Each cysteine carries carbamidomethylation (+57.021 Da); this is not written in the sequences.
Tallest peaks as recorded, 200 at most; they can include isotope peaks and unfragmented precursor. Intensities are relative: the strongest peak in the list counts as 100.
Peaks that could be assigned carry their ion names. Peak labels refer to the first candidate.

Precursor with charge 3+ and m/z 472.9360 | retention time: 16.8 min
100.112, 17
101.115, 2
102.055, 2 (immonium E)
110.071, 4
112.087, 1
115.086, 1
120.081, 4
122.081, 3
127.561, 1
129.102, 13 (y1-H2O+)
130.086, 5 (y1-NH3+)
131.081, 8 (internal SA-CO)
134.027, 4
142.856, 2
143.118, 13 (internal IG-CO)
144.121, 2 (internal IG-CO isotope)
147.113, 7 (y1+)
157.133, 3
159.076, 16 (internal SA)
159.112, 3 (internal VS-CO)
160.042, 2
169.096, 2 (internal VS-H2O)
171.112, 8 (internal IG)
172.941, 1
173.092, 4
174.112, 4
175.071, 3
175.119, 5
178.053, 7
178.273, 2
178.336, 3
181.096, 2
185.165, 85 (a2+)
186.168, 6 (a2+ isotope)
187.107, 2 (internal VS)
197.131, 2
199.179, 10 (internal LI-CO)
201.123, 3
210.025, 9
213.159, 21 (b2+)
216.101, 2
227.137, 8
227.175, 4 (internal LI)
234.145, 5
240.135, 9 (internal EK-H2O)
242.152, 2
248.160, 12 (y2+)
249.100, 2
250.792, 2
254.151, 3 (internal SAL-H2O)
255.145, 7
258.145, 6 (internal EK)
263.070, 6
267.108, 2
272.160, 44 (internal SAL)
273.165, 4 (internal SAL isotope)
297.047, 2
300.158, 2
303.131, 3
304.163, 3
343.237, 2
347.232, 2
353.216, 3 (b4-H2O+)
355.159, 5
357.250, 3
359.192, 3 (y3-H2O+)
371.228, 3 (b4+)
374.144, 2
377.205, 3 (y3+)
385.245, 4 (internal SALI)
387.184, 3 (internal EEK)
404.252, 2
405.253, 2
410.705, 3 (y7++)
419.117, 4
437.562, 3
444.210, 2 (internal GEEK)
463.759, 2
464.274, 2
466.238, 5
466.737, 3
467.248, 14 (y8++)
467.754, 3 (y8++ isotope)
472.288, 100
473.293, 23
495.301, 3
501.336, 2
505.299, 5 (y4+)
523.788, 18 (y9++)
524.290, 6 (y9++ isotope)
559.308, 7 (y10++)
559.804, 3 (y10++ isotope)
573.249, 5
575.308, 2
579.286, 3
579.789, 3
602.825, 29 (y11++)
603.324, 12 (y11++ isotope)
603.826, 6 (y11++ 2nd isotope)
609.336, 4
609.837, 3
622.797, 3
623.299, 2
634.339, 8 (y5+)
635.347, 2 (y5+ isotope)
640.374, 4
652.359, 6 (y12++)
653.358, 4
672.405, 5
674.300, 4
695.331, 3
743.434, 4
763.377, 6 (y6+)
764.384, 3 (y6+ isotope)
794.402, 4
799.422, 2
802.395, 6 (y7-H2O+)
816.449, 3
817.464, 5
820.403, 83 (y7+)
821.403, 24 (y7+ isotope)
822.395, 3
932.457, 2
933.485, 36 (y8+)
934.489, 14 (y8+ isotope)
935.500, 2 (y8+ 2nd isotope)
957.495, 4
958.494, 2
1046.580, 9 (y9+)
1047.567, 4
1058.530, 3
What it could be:
* LVSALIGEEKETK (confidence 0.99)
Error: -0.7 ppm; Cleavages seen: 12 of 12; Organism: Homo sapiens

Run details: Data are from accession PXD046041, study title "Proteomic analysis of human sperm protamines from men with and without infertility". The biological source of the sample is Homo sapiens. The sample: material: sperm; extract: acid-extracted protamines, gel bands of protamine 1 and 2. Digestion of the proteins employed trypsin. Data were collected on Orbitrap Fusion Lumos.